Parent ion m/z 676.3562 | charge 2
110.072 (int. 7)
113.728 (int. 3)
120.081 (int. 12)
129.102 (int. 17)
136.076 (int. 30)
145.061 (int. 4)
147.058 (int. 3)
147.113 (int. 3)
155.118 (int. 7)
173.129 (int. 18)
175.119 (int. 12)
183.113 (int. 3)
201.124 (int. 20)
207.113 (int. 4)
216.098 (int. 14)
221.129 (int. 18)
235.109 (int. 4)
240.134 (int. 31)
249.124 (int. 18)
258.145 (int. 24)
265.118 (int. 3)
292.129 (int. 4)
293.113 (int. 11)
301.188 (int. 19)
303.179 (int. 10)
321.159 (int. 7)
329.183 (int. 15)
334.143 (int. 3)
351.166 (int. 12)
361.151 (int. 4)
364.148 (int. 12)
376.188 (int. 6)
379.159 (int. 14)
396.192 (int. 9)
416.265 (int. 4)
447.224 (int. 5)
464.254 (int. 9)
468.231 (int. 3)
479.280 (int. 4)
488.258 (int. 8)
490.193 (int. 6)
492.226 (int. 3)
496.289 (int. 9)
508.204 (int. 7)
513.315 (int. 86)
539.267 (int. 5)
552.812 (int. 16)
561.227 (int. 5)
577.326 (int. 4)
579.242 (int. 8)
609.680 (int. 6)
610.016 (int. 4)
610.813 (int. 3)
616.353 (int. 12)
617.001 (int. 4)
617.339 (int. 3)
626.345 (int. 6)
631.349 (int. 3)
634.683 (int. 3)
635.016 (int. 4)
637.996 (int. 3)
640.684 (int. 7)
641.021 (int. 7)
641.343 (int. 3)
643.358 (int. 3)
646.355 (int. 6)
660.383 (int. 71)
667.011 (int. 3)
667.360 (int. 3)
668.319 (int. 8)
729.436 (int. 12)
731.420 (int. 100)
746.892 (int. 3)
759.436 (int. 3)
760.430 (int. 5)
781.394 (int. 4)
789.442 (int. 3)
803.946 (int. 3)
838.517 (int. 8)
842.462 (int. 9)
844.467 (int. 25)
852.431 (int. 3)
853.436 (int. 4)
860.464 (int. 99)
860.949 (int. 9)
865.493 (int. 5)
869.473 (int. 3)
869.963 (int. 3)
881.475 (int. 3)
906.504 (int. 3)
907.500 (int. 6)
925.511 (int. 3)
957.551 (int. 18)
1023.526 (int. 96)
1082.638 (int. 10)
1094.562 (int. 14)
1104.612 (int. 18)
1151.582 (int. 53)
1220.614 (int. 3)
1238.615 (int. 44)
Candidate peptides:
- ISGAYEAFPIGAR (0.99)
Modifications: none | Monoisotopic mass: 1350.6932 Da | Mass error: +3.4 ppm | Intensity explained: 66% | Bonds covered: 11 of 12 | Precursor neutral mass: 1350.698 Da | Order not fixed by the main ion series: G11-A12
Identified fragments: 120.081 F immonium | 136.076 Y immonium | 145.061 int(SG) | 173.129 a2 | 175.119 y1 | 183.113 b2-H2O | 201.124 b2 | 207.113 int(AY-CO) | 216.098 int(SGA) | 235.109 int(AY) | 240.134 b3-H2O | 258.145 b3 | 265.118 int(YE-CO) | 292.129 int(GAY) | 293.113 int(YE) | 301.188 a4 | 303.179 y3 | 329.183 b4 | 364.148 int(AYE) | 379.159 int(SGAY) | 416.265 y4 | 496.289 y5-NH3 | 513.315 y5 | 539.267 y10-NH3(2+) | 610.813 y12-H2O(2+) | 643.358 y6-NH3 | 660.383 y6 | 731.420 y7 | 860.464 y8 | 1023.526 y9 | 1094.562 y10 | 1151.582 y11 | 1220.614 y12-H2O | 1238.615 y12
Further peaks fit a co-eluting peptide: TFFLDLKQNAR, 2+, precursor 676.87. Ions: 249.124 b2 | 396.192 b3 | 488.258 y4 | 616.353 y5 | 729.436 y6 | 844.467 y7 | 957.551 y8 | 1104.612 y9

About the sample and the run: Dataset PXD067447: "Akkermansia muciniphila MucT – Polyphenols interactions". Material from Akkermansia muciniphila ATCC BAA-835 was analysed. Experimental condition: strain: MucT (ATCC BAA-835); material: cells; medium: basal medium; treatment: vehicle control; time: 21 h. Proteins were digested with trypsin. Instrument and fragmentation method: Orbitrap Exploris 480, HCD.